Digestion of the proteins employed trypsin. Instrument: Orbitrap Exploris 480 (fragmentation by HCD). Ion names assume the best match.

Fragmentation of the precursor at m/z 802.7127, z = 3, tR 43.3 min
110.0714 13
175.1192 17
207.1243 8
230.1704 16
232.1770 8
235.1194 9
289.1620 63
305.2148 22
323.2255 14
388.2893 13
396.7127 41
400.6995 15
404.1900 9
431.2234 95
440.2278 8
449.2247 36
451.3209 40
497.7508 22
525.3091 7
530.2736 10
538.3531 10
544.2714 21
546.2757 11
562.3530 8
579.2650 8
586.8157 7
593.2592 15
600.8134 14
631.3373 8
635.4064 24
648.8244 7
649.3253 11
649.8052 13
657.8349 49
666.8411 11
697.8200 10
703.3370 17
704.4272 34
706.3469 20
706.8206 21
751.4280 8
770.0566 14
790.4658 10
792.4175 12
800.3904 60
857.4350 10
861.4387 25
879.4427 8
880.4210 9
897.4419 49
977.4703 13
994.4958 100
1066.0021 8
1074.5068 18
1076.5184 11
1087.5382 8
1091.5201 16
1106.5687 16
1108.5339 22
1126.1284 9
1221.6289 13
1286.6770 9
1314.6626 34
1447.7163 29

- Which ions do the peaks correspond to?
  y1+ at 175.1192; y2+ at 289.1620; tag ion at 305.2148; b4++ at 396.7127; y7++ at 400.6995; y3+ at 404.1900; b5-H3PO4++ at 431.2234; y8++ at 449.2247; y9++ at 497.7508; b7-H3PO4++ at 544.2714; b7++ at 593.2592; b8-H3PO4++ at 600.8134; b8++ at 649.8052; b9-H3PO4++ at 657.8349; b9-H2O++ at 697.8200; y6+ at 703.3370; b9++ at 706.8206; parent-H3PO4+++ at 770.0566; b4+ at 792.4175; y7+ at 800.3904; b5-H3PO4+ at 861.4387; y8-NH3+ at 880.4210; y8+ at 897.4419; y9-NH3+ at 977.4703; y9+ at 994.4958; b7-H3PO4+ at 1087.5382; y10-NH3+ at 1091.5201; y10+ at 1108.5339; y11+ at 1221.6289; b9-H3PO4+ at 1314.6626; y13+ at 1447.7163

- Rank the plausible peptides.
  #1 [+304.2071]-SREDS[+79.9663]PELNPPPGIEDNR 99%

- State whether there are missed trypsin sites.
  The number of missed sites is 1: after R2.